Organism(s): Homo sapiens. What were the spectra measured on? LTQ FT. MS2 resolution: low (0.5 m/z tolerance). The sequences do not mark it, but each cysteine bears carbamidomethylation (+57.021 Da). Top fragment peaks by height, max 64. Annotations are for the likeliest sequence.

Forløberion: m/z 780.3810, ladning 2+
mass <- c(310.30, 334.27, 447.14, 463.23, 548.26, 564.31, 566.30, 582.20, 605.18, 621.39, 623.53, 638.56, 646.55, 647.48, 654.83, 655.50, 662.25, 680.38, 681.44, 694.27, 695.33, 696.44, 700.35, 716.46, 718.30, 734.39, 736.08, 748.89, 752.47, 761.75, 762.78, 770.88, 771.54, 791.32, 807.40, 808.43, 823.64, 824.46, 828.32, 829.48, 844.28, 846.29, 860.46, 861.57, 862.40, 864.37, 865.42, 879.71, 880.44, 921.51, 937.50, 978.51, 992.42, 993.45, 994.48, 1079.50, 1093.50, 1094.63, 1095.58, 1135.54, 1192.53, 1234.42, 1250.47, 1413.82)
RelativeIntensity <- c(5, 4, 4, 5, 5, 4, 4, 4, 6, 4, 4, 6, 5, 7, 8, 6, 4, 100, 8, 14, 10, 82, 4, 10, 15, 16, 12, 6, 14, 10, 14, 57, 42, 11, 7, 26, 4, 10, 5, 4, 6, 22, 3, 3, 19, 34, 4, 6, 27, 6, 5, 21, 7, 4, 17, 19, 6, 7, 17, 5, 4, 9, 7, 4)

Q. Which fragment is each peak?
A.
mz,ion
310.30,y2
696.44,y6
824.46,y7
937.50,y8
994.48,y9
1095.58,y10
655.50,y12++
864.37,b8
1135.54,b11
1250.47,b12
1413.82,b13
807.40,y7-NH3
334.27,b3-H2O
447.14,b4-H2O
718.30,b7-H2O
846.29,b8-H2O
771.54,precursor-H2O++
865.42,b8 isotope

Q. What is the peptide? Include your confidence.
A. SYTITGLQP(+15.99)GTDYK 99%

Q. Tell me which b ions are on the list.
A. b8, b11, b12 and b13.

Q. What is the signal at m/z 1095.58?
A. The annotation at m/z 1095.58 is y10, which stands for the last 10 residues (TGLQPGTDYK), charge 1+.